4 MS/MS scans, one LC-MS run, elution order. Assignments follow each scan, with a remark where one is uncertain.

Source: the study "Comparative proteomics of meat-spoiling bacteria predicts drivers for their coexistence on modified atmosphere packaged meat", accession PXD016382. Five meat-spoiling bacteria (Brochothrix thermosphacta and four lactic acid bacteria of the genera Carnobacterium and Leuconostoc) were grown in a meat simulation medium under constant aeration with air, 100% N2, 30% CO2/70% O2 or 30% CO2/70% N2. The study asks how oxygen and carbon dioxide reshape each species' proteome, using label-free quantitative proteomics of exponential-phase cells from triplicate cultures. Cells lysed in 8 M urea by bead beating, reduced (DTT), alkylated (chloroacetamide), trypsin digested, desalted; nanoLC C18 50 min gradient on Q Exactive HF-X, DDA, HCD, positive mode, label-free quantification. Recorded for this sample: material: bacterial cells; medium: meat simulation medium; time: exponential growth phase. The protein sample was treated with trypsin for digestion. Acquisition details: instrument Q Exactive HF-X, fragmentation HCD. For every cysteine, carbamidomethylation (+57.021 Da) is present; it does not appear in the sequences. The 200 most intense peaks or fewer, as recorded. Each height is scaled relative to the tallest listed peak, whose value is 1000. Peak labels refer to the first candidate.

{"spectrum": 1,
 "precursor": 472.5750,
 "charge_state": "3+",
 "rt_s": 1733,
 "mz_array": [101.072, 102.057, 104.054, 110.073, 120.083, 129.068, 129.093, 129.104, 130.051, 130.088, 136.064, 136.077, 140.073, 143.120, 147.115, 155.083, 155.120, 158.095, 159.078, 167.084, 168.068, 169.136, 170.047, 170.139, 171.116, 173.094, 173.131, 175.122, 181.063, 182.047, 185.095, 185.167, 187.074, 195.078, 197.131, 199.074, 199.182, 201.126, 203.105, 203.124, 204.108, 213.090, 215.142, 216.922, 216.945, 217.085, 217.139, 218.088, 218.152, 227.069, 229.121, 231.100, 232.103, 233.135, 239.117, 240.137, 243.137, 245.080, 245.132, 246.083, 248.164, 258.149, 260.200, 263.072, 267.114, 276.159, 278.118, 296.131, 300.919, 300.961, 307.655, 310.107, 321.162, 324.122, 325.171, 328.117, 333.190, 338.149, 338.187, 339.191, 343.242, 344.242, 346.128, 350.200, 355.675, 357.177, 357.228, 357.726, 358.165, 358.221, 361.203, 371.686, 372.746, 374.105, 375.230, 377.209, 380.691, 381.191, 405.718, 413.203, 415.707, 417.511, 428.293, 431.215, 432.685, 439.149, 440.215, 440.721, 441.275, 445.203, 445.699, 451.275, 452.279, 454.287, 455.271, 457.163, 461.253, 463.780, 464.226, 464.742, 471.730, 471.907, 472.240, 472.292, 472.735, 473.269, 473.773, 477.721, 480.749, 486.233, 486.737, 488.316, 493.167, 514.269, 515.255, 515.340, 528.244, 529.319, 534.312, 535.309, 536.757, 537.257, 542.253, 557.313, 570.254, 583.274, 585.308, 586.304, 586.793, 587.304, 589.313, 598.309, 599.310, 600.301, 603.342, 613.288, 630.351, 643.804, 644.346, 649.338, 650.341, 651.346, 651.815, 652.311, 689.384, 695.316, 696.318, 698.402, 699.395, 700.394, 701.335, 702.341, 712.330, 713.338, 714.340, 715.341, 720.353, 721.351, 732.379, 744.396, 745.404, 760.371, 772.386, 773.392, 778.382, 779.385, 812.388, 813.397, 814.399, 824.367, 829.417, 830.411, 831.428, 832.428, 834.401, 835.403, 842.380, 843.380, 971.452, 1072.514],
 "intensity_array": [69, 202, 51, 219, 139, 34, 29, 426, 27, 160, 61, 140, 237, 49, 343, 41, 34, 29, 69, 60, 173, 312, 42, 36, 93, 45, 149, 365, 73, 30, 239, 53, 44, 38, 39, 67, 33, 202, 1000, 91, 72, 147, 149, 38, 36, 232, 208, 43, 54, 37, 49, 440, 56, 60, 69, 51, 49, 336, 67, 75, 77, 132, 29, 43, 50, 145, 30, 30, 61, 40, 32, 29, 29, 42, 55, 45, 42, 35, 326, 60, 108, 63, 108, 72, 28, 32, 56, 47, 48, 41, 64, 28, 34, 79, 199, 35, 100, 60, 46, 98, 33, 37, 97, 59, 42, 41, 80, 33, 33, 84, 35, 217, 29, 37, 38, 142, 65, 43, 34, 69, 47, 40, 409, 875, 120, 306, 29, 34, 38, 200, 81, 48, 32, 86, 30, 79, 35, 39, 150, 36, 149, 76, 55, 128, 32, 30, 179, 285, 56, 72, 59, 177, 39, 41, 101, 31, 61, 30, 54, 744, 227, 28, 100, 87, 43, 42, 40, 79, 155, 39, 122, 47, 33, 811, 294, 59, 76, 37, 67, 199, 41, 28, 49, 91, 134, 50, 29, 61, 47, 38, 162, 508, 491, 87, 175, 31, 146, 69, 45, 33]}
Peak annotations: 175.122 (y1+ +R) | 333.190 (y3+ +AS) | 461.253 (y4+ +Q) | 589.313 (y5+ +Q) | 720.353 (y6+ +M) | 834.401 (y7+ +N) | 971.452 (y8+ +H) | 486.233 (y8++) | 1072.514 (y9+ +T) | 536.757 (y9++) | 651.815 (y11++ +MV) | 245.132 (b2+ +IM) | 542.253 (b9++) | 158.095 (y1-NH3+) | 477.721 (y8-NH3++) | 528.244 (y9-NH3++) | 217.139 (a2+) | 101.072 (imm. Q) | 104.054 (imm. M) | 110.073 (imm. H) | 486.737 (y8++ iso1) | 537.257 (y9++ iso1) | 652.311 (y11++ iso1) | 721.351 (y6+ iso1) | 835.403 (y7+ iso1)
Best candidate: IMVTHNMQQASR
Chance of being right: 0.90

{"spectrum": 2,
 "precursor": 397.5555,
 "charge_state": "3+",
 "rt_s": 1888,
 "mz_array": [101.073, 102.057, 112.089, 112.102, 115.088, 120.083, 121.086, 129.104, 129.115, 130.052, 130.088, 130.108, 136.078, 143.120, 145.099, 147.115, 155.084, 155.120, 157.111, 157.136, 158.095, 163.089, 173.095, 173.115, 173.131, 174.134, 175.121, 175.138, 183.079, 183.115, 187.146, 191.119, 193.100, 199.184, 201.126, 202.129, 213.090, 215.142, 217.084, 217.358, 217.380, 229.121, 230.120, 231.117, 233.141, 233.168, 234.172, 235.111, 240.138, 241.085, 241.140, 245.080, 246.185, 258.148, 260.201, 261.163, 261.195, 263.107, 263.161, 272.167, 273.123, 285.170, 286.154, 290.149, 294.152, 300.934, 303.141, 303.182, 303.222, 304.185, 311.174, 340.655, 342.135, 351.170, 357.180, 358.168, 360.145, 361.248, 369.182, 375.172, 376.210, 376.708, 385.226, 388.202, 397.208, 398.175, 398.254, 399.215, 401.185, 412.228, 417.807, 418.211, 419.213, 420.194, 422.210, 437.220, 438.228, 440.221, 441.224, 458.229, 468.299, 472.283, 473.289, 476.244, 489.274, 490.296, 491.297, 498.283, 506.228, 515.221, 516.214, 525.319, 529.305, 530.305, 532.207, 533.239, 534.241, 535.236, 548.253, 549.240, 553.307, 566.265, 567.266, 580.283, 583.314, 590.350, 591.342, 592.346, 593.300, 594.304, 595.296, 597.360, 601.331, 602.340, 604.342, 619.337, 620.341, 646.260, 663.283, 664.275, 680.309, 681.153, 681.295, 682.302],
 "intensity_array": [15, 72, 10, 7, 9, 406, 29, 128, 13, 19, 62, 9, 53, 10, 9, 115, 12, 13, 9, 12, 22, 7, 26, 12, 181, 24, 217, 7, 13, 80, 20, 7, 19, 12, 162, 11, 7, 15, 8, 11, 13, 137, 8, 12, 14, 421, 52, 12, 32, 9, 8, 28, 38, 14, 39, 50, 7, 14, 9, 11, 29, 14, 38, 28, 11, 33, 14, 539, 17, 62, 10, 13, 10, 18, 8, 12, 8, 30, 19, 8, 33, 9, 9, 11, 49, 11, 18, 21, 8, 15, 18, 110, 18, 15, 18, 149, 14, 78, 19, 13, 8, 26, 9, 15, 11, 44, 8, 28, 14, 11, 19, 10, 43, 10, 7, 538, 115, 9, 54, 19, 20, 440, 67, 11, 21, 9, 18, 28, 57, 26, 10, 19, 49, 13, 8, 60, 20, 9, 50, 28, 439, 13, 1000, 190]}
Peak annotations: 147.115 (y1+ +K) | 260.201 (y2+ +I) | 361.248 (y3+ +T) | 490.296 (y4+ +E) | 619.337 (y5+ +E) | 258.148 (b2+ +EK) | 458.229 (b4+ +EA) | 129.104 (y1-H2O+) | 130.088 (y1-NH3+) | 472.283 (y4-H2O+) | 601.331 (y5-H2O+) | 240.138 (b2-H2O+) | 369.182 (b3-H2O+) | 440.221 (b4-H2O+) | 553.307 (b5-H2O+) | 102.057 (a1+) | 241.140 (b2-H2O+ iso1) | 441.224 (b4-H2O+ iso1) | 473.289 (y4-H2O+ iso1) | 491.297 (y4+ iso1) | 602.340 (y5-H2O+ iso1) | 620.341 (y5+ iso1)
Best candidate: EKEALEETIK at M+1
Chance of being right: 0.90

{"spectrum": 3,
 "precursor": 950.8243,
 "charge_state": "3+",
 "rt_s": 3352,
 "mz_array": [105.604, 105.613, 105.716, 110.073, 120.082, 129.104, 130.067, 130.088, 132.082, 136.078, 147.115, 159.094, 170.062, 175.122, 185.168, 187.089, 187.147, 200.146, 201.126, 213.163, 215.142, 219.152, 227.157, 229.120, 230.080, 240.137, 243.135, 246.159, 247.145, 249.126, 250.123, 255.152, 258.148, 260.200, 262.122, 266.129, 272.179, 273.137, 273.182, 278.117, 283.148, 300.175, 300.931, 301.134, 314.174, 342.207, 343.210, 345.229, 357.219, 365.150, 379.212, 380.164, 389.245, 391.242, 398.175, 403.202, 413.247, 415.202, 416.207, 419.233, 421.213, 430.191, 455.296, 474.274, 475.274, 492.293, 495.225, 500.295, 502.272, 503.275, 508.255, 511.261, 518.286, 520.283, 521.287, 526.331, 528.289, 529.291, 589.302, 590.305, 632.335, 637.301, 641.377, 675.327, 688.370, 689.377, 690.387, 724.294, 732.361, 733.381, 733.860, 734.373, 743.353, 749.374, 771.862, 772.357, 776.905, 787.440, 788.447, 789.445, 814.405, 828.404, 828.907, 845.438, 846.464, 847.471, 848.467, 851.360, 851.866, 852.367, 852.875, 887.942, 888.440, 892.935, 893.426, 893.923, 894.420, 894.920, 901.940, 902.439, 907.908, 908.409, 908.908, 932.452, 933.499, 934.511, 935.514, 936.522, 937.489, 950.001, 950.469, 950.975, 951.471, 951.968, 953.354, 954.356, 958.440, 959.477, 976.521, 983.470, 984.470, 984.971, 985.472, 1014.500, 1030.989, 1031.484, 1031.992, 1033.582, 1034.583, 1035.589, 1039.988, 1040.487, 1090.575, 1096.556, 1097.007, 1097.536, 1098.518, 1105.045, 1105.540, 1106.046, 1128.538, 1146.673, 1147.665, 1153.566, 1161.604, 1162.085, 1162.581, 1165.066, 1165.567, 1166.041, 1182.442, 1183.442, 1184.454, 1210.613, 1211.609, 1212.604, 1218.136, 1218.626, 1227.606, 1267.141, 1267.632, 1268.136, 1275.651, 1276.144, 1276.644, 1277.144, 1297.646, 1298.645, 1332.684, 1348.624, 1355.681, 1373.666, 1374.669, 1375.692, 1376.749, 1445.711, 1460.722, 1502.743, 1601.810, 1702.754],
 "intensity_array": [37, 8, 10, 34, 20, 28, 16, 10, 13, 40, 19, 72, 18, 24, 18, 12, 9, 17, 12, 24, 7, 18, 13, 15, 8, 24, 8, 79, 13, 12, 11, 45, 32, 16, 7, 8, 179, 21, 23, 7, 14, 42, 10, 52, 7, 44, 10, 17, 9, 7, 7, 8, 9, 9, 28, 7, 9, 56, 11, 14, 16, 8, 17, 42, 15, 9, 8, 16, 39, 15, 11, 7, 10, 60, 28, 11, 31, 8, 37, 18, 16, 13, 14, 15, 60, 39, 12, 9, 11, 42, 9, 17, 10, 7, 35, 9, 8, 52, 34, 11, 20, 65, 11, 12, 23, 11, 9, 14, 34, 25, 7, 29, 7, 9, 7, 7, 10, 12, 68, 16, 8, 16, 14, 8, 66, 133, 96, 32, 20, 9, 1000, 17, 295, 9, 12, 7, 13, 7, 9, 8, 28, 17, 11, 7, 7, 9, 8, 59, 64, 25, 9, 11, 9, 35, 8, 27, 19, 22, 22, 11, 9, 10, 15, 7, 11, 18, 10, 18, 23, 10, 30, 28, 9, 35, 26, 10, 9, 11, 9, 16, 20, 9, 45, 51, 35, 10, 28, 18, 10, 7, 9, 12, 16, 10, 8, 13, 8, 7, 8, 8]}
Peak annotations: 147.115 (y1+ +K) | 260.200 (y2+ +L) | 389.245 (y3+ +E) | 518.286 (y4+ +E) | 632.335 (y5+ +N) | 733.381 (y6+ +T) | 846.464 (y7+ +L) | 933.499 (y8+ +S) | 1096.556 (y9+ +Y) | 1210.613 (y10+ +N) | 1297.646 (y11+ +S) | 1460.722 (y12+ +Y) | 984.470 (y16++) | 1105.045 (y18++ +LQ) | 1218.136 (y20++ +LI) | 1275.651 (y21++ +D) | 300.175 (b2+ +WI) | 415.202 (b3+ +D) | 528.289 (b4+ +L) | 641.377 (b5+ +I) | 776.905 (b12++) | 129.104 (y1-H2O+) | 130.088 (y1-NH3+) | 1039.988 (y17-NH3++) | 1267.141 (y21-NH3++) | 272.179 (a2+) | 500.295 (a4+) | 342.207 (internal IDL) | 365.150 (internal NYS) | 379.212 (internal LQH) | 110.073 (imm. H) | 136.078 (imm. Y) | 159.094 (imm. W) | 273.182 (a2+ iso1) | 343.210 (internal IDL iso1) | 416.207 (b3+ iso1) | 529.291 (b4+ iso1) | 847.471 (y7+ iso1) | 848.467 (y7+ iso2) | 984.971 (y16++ iso1) | 985.472 (y16++ iso2) | 1040.487 (y17-NH3++ iso1) | 1105.540 (y18++ iso1) | 1106.046 (y18++ iso2) | 1211.609 (y10+ iso1) | 1212.604 (y10+ iso2) | 1276.144 (y21++ iso1) | 1276.644 (y21++ iso2) | 1277.144 (y21++ iso3) | 1298.645 (y11+ iso1)
Best candidate: WIDLILQHQQNYSNYSLTNEELK at M+1
Chance of being right: 0.99

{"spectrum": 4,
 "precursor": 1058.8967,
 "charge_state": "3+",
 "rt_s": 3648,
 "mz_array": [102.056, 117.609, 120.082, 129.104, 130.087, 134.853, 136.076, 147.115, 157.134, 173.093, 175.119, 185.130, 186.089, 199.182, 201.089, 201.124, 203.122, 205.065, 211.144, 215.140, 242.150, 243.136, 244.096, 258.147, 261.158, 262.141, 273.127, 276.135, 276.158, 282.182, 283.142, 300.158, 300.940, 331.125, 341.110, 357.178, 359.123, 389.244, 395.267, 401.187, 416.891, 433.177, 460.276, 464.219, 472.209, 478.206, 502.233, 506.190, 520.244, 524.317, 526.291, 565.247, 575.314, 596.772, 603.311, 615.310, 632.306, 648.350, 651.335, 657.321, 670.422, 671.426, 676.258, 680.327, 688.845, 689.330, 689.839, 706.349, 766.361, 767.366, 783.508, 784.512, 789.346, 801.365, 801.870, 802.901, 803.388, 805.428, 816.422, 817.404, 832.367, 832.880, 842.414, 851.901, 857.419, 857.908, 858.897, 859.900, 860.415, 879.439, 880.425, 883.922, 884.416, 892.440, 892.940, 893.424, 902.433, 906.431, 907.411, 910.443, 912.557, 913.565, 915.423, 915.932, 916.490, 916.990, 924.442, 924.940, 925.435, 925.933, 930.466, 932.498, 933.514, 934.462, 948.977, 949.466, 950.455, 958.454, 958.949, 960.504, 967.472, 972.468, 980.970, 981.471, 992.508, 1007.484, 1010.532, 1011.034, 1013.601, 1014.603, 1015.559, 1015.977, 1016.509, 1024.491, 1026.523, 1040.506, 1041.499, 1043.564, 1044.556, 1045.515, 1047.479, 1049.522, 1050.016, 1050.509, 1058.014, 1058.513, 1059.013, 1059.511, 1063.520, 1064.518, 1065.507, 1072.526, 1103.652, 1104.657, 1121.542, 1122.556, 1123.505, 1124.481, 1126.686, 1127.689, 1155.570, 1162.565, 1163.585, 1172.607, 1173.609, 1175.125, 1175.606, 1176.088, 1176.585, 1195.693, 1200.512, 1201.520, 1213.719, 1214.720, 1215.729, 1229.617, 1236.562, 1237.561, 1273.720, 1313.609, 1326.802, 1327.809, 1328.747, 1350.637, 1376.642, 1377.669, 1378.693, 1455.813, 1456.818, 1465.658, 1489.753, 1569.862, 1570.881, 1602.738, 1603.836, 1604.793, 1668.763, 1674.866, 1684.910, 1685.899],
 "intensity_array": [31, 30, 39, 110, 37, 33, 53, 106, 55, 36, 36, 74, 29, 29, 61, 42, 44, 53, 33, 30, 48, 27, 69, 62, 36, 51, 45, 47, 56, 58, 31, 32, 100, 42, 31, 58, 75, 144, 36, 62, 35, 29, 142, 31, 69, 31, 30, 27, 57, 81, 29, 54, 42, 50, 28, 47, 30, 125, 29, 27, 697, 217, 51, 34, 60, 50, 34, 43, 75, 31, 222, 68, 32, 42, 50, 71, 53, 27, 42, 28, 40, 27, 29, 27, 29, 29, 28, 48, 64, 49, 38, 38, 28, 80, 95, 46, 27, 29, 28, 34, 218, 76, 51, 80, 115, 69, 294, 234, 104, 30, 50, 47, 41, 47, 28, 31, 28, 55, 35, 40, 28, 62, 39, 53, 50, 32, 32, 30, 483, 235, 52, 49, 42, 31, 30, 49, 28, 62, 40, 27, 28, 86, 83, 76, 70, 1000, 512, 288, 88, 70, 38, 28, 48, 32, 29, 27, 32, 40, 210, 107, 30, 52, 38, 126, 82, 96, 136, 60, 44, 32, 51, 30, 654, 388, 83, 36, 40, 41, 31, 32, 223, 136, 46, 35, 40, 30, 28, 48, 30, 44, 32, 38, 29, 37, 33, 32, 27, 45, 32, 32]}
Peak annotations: 147.115 (y1+ +K) | 276.158 (y2+ +E) | 389.244 (y3+ +L) | 460.276 (y4+ +A) | 670.422 (y6+ +PL) | 783.508 (y7+ +L) | 912.557 (y8+ +E) | 1013.601 (y9+ +T) | 1126.686 (y10+ +L) | 1213.719 (y11+ +S) | 1326.802 (y12+ +I) | 1684.910 (y15+ +DNE) | 185.130 (b2+ +LA) | 129.104 (y1-H2O+) | 130.087 (y1-NH3+) | 258.147 (y2-H2O+) | 915.423 (b17-NH3++) | 157.134 (a2+) | 201.124 (internal IS) | 211.144 (internal LP) | 215.140 (internal LT) | 243.136 (internal LE) | 244.096 (internal NE) | 282.182 (internal PLA) | 300.158 (internal LEG) | 341.110 (internal DNE-H2O) | 357.178 (internal NEI) | 359.123 (internal DNE) | 395.267 (internal LPLA) | 472.209 (internal LDNE) | 524.317 (internal PLALE) | 102.056 (imm. E) | 671.426 (y6+ iso1) | 784.512 (y7+ iso1) | 913.565 (y8+ iso1) | 915.932 (b17-NH3++ iso1) | 1014.603 (y9+ iso1) | 1127.689 (y10+ iso1) | 1214.720 (y11+ iso1) | 1215.729 (y11+ iso2) | 1327.809 (y12+ iso1) | 1685.899 (y15+ iso1)
Best candidate: LASTMKPTN(deam)LEGMLDNEISLTELPLALEK at M+2
Chance of being right: 0.45
Could also be: LASTMKPTNLEGMLDN(deam)EISLTELPLALEK at M+2 0.40; LASTMKPTNLEGMLDNEISLTELPLALEK at M+3 0.05
A deamidated peptide is hard to tell from a heavier isotope of the unmodified one.